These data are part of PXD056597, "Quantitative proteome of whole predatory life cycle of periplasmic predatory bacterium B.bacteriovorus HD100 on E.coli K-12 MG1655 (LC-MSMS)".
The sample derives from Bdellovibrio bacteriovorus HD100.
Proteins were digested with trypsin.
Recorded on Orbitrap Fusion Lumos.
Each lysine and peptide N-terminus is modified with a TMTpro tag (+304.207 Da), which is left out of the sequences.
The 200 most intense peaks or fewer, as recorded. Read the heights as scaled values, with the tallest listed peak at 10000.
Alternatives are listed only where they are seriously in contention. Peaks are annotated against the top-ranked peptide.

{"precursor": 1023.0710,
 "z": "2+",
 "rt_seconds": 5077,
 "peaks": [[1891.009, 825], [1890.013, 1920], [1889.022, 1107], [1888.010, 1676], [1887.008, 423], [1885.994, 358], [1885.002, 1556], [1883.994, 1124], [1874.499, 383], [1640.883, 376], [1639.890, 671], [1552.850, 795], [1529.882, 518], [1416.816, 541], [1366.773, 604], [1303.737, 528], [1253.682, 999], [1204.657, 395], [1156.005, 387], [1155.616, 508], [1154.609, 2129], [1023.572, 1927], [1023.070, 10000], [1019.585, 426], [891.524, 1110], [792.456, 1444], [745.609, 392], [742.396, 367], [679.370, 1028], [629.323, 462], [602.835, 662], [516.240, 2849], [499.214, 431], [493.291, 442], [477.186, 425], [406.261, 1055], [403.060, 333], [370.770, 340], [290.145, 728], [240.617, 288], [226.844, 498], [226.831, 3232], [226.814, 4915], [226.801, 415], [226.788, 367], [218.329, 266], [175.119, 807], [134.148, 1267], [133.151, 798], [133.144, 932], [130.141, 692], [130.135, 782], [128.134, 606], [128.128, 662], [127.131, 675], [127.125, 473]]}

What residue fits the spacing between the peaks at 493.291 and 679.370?
The spacing comes out at 186.079. That corresponds to tryptophan (W), residue mass 186.079.

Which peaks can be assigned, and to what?
175.119 -> y1+; 290.145 -> y2+; 516.240 -> y4+; 629.323 -> y5+; 742.396 -> y6+; 1154.609 -> y11+; 1253.682 -> y12+; 1366.773 -> y13+; 1552.850 -> y14+; 1639.890 -> y15+; 406.261 -> b1+; 493.291 -> b2+; 679.370 -> b3+; 792.456 -> b4+; 891.524 -> b5+; 1019.585 -> b7+; 1204.657 -> b9+; 1303.737 -> b10+; 1416.816 -> b11+; 1529.882 -> b12+; 499.214 -> y4-NH3+; 1023.070 -> parent++; 127.125 -> tag reporter; 127.131 -> tag reporter; 128.128 -> tag reporter; 128.134 -> tag reporter; 130.135 -> tag reporter; 130.141 -> tag reporter; 133.144 -> tag reporter; 133.151 -> tag reporter; 134.148 -> tag reporter; 1023.572 -> parent++ iso1; 1155.616 -> y11+ iso1; 1640.883 -> y15+ iso1

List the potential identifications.
1. TSWLVGAQGVLIPEDR - high, 99%

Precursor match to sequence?
m/z (calc) = 1023.0712; error = -0.2 ppm.

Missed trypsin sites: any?
No.

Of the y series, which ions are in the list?
y1, y2, y4, y5, y6, y11, y12, y13, y14 and y15.

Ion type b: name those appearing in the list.
b1, b2, b3, b4, b5, b7, b9, b10, b11 and b12.